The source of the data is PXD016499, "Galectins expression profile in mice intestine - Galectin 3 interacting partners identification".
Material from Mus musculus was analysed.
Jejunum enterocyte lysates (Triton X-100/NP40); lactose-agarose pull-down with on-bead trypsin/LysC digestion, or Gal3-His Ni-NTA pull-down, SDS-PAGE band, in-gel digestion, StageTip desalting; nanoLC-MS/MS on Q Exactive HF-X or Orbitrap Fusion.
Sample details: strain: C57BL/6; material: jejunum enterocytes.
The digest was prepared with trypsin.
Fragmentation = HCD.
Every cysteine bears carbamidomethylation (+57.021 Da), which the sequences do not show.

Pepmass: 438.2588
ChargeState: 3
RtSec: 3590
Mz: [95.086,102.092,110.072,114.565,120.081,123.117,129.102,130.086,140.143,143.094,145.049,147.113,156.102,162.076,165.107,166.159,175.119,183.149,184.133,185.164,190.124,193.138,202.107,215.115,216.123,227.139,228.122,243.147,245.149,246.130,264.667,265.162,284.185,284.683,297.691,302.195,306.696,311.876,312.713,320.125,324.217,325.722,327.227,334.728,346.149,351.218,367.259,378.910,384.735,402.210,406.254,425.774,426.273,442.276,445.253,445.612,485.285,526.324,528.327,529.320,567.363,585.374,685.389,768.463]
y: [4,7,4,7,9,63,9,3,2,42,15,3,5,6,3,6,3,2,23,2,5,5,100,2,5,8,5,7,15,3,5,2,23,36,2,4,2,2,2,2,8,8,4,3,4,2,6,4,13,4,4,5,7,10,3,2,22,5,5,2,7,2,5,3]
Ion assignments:
- 147.113: y1 +K
- 129.102: y1-H2O
- 130.086: y1-NH3
- 110.072: Imm-H
- 120.081: Imm-F
ID: KVLDLLHEAFK - tentative, 50%
Measured neutral mass: 1311.755 Da